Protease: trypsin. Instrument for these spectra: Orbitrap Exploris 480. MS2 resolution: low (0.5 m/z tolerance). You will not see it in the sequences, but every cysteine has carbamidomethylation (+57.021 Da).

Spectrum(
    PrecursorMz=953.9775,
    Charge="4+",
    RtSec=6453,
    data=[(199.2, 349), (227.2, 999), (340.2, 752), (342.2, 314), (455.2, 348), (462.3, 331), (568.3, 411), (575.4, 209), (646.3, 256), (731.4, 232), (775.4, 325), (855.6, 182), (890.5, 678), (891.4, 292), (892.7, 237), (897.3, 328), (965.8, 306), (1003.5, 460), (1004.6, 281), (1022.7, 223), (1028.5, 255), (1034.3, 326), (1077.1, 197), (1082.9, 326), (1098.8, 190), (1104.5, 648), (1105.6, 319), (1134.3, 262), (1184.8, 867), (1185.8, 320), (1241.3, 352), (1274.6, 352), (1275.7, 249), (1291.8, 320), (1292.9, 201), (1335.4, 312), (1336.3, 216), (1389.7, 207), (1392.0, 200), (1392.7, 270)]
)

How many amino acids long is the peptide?
A total of 35 residues.

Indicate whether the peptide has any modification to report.
Modifications to report: none.

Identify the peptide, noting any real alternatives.
LDPELYGNQNSTITAEHIEGKLDGLTIDEAINSNK
Match confidence: very high

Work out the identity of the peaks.
b4 at 455.2 | y4 at 462.3 | b5 at 568.3 | y5 at 575.4 | y6 at 646.3 | b6 at 731.4 | y7 at 775.4 | y24-H2O 3+ at 855.6 | y8 at 890.5 | y8 M+1 at 891.4 | y18 2+ at 965.8 | y9 at 1003.5 | y9 M+1 at 1004.6 | y29 3+ at 1028.5 | y19 2+ at 1034.3 | y30 3+ at 1082.9 | y20 2+ at 1098.8 | y10 at 1104.5 | y10 M+1 at 1105.6 | y21 2+ at 1134.3 | y22 2+ at 1184.8 | y23 2+ at 1241.3 | y12 at 1274.6 | y12 M+1 at 1275.7 | y24 2+ at 1291.8 | y25 2+ at 1335.4 | y13 at 1389.7 | y26 2+ at 1392.7

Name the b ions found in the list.
b4, b5 and b6.

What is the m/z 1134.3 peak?
The peak at m/z 1134.3 is assigned to y21 2+, which represents the last 21 residues (AEHIEGKLDGLTIDEAINSNK), charge 2+.

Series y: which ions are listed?
y4, y5, y6, y7, y8, y9, y10, y12, y13, y18, y19, y20, y21, y22, y23, y24, y25, y26, y29 and y30.

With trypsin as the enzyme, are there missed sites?
1 left uncut: after K21.